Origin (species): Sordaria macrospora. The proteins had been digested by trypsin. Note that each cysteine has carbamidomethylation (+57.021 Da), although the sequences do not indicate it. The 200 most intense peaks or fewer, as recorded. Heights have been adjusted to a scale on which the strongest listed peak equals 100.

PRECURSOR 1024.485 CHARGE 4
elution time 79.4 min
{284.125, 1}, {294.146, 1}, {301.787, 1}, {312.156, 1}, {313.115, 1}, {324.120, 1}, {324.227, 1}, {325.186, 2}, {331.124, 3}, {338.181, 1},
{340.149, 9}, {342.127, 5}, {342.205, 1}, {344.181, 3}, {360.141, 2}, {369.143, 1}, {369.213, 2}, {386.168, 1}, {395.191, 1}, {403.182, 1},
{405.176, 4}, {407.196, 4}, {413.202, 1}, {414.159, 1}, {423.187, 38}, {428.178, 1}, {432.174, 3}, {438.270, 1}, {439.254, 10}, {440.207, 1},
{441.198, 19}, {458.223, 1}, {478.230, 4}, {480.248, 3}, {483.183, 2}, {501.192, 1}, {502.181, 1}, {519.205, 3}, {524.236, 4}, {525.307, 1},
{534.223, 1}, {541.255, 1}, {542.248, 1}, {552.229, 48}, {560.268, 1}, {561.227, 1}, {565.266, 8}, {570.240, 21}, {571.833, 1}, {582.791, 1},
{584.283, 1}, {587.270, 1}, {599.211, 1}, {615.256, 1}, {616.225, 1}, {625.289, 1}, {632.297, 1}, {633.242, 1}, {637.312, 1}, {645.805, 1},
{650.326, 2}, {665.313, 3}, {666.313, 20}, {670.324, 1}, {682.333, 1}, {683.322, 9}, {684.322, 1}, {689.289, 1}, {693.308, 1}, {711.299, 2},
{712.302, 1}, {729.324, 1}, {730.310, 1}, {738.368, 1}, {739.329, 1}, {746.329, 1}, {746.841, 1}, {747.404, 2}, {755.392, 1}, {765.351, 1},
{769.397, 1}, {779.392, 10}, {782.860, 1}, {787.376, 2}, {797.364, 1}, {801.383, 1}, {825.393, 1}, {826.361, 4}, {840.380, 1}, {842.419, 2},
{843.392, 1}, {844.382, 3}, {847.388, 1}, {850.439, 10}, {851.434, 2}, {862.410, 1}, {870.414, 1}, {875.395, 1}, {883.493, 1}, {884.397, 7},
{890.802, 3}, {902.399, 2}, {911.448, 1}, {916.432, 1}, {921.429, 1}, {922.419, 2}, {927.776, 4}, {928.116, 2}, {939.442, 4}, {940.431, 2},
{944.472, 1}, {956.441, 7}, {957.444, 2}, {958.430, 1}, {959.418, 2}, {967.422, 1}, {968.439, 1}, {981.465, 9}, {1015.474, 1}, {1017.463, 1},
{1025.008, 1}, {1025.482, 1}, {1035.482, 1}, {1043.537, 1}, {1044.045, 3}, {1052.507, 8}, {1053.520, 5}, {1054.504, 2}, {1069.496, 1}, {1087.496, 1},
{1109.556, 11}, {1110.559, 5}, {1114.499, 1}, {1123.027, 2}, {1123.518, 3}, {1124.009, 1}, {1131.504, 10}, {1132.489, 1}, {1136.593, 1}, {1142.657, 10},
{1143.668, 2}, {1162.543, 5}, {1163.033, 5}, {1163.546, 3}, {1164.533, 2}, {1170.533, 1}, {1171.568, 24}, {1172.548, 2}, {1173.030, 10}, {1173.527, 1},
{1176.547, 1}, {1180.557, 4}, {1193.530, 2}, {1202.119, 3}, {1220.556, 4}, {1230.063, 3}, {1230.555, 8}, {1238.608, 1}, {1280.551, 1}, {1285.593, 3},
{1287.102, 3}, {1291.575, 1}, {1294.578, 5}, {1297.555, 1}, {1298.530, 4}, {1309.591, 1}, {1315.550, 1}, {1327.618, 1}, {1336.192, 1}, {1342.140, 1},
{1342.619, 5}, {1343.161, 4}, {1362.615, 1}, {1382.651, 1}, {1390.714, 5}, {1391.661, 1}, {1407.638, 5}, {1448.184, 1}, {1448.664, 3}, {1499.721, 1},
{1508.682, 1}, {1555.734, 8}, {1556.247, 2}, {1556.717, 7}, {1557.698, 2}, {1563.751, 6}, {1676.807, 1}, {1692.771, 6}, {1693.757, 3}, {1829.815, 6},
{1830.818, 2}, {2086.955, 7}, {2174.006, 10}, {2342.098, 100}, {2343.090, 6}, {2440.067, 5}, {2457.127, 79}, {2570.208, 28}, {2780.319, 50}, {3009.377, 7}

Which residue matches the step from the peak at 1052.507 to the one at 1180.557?
It works out to 128.050, which fits glutamine (Q) (residue mass 128.059).

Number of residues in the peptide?
39 residues long.

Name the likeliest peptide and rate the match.
[Gln->pyro-Glu]-QVETELNSTTDNPLIDPASGSIHHGGNFQAMAITSAMEK 99%

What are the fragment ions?
int DPA at 284.125, a3 at 312.156, int TDN-H2O at 313.115, int PLI at 324.227, int NPL at 325.186, int TDN at 331.124, int SIH at 338.181, b3 at 340.149, int ETE-H2O at 342.127, int TEL at 344.181, int ETE at 360.141, y3 at 407.196, a4 at 413.202, b4-H2O at 423.187, int TDNP at 428.178, int TTDN at 432.174, int NPLI at 438.270, int PLID at 439.254, b4 at 441.198, int TELN at 458.223, y4 at 478.230, a5 at 542.248, b5-H2O at 552.229, y5 at 565.266, b5 at 570.240, b6-H2O at 665.313, y6 at 666.313, b6 at 683.322, b6 isotope at 684.322, y7 at 779.392, b7 at 797.364, b24³⁺ at 847.388, y8 at 850.439, y8 isotope at 851.434, b8 at 884.397, b9-H2O at 967.422, y9 at 981.465, y19²⁺ at 1015.474, y10-NH3 at 1035.482, y10 at 1052.507, y21²⁺ at 1087.496, y22-NH3²⁺ at 1114.499, y22²⁺ at 1123.027, y11-H2O at 1162.543, y11-H2O isotope at 1163.546, y23²⁺ at 1171.568, y11 at 1180.557, b23-NH3²⁺ at 1193.530, y24-NH3²⁺ at 1220.556, y25²⁺ at 1285.593, b12-H2O at 1297.555, b12-NH3 at 1298.530, b12 at 1315.550, y12 at 1327.618, y26²⁺ at 1342.140, b14-NH3 at 1508.682, y15 at 1555.734, b30²⁺ at 1557.698, y16 at 1692.771, y17 at 1829.815, y17 isotope at 1830.818, y20 at 2086.955, y21 at 2174.006, y23 at 2342.098, y23 isotope at 2343.090, y24-NH3 at 2440.067, y24 at 2457.127, y25 at 2570.208, y27 at 2780.319, y29 at 3009.377

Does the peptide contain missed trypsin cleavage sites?
None.

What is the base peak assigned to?
The annotation at m/z 2342.098 is y23, which stands for the last 23 residues (PASGSIHHGGNFQAMAITSAMEK), charge 1+.

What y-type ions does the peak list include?
y3, y4, y5, y6, y7, y8, y9, y10, y11, y12, y15, y16, y17, y19, y20, y21, y22, y23, y24, y25, y26, y27 and y29.

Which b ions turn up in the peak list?
b3, b4, b5, b6, b7, b8, b12, b24 and b30.